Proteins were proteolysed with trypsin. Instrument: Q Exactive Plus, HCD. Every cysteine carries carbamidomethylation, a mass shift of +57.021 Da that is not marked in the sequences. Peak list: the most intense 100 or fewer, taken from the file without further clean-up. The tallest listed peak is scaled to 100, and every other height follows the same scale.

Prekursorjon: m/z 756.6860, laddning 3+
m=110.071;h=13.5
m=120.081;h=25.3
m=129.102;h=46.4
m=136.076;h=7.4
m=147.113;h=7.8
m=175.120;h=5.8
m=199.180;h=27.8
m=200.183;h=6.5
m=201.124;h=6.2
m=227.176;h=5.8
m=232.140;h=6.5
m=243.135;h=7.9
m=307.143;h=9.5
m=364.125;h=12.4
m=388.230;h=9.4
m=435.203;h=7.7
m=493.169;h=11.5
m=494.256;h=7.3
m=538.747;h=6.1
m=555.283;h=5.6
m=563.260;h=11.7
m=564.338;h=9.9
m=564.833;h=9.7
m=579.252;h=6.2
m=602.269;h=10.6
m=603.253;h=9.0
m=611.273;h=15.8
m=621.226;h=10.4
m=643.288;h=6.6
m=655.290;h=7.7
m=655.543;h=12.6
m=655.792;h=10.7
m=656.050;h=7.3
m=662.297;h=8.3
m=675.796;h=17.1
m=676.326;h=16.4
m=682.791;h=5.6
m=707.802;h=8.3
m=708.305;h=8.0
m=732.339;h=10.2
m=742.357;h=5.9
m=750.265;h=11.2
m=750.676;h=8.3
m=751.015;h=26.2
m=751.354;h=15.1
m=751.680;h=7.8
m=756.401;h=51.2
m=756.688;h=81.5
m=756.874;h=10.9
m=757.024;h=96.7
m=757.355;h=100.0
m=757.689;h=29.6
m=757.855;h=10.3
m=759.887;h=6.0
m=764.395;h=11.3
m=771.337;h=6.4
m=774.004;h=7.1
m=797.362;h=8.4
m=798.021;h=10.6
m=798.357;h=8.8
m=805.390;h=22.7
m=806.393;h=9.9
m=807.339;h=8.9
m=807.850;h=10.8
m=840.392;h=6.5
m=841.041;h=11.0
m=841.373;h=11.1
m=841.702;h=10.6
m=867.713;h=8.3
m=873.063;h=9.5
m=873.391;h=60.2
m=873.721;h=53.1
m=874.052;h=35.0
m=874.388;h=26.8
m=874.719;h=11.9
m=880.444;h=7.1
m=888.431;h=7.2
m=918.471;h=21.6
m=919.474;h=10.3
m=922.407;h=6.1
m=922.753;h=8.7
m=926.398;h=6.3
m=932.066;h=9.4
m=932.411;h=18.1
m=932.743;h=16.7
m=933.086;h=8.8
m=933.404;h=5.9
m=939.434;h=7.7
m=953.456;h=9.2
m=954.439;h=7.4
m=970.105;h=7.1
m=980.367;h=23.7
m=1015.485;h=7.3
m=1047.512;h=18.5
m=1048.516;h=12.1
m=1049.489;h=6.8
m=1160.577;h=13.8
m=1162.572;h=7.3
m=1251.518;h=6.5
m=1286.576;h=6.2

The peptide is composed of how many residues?
Length: 18 residues.

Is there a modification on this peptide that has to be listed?
Yes, it has cyclisation to pyroglutamate on the N-terminus.

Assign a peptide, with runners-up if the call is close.
[-17.0265]-QDHEQETEKLELEIQQCK (prob. 0.99)

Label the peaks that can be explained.
110.071 = imm. H; 129.102 = y_1-H2O; 147.113 = y_1; 307.143 = y_2; 364.125 = b_3; 435.203 = y_3; 493.169 = b_4; 563.260 = y_4; 602.269 = b_10-H2O++; 611.273 = b_10++; 621.226 = b_5; 675.796 = b_11++; 732.339 = b_12++; 750.265 = b_6; 750.676 = prec-H2O+++; 751.015 = prec-NH3+++; 751.354 = prec-NH3+++ isotope; 756.688 = prec+++; 757.024 = prec+++ isotope; 757.355 = prec+++ 2nd isotope; 757.689 = prec+++ 3rd isotope; 759.887 = y_12++; 805.390 = y_6; 806.393 = y_6 isotope; 918.471 = y_7; 919.474 = y_7 isotope; 980.367 = b_8; 1047.512 = y_8; 1048.516 = y_8 isotope

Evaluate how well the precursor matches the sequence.
The deviation from the calculated m/z of 756.6865 is -0.6 ppm.

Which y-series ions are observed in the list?
y1, y2, y3, y4, y6, y7, y8 and y12.

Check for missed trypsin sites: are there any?
The enzyme failed to cut after K9, giving a count of 1.

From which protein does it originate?
Afadin- and alpha-actinin-binding protein (SSX2IP, Q9Y2D8), residues 377 to 394.